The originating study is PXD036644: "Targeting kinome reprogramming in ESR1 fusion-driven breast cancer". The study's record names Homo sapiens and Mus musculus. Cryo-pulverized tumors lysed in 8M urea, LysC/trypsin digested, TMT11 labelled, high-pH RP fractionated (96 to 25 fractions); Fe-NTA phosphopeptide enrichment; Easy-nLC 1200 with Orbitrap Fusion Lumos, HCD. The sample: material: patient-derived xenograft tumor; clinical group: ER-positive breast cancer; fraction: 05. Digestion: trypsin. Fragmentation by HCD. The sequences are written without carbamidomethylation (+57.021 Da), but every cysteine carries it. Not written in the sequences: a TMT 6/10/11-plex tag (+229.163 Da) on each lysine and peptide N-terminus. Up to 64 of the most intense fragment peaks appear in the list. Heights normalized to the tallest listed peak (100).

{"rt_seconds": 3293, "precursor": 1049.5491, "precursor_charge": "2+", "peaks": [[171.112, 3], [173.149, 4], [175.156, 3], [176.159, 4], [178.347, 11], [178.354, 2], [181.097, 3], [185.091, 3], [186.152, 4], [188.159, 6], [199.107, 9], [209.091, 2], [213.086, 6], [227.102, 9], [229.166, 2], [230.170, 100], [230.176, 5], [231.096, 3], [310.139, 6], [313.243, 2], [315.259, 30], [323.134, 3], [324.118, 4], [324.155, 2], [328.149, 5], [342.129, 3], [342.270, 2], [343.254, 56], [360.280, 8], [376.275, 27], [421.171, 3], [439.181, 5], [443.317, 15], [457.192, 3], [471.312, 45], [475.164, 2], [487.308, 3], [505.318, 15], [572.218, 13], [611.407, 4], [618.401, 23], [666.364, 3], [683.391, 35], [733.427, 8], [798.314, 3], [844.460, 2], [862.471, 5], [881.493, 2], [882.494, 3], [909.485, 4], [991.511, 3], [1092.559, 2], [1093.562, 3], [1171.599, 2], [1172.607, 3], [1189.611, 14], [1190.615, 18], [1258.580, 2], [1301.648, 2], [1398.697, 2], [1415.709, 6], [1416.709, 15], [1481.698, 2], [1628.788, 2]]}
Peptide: LQPDPEPTEEDIEK [secure, 99%]
Chemical formula: C86[13C]8H150N18[15N]2O33
Calculated monoisotopic mass: 2097.0883 Da
Precursor error: -2.2 ppm
Backbone bonds with an ion: 11 of 13
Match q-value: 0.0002
Precursor neutral mass: 2097.084 Da
Peak annotations: internal-PT-CO at 171.112 | internal-PT-H2O at 181.097 | internal-PD-CO at 185.091 | internal-PT at 199.107 | internal-PE-H2O at 209.091 | internal-PD at 213.086 | internal-PE at 227.102 | intact tag at 230.170 | internal-TE at 231.096 | internal-PDP at 310.139 | a1 at 315.259 | internal-DPE-H2O at 324.118 | internal-PEP at 324.155 | internal-EPT at 328.149 | internal-DPE at 342.129 | b1 at 343.254 | y1 at 376.275 | internal-PDPE at 439.181 | a2 at 443.317 | internal-EPTE at 457.192 | b2 at 471.312 | internal-TEED at 475.164 | y2-H2O at 487.308 | y2 at 505.318 | internal-PTEED at 572.218 | y3 at 618.401 | b4-NH3 at 666.364 | b4 at 683.391 | y4 at 733.427 | y5-H2O at 844.460 | y5 at 862.471 | a6 at 881.493 | b6 at 909.485 | y6 at 991.511 | y7 at 1092.559 | y7 isotope at 1093.562 | y8-H2O at 1171.599 | y8 at 1189.611 | y8 isotope at 1190.615 | y10 at 1415.709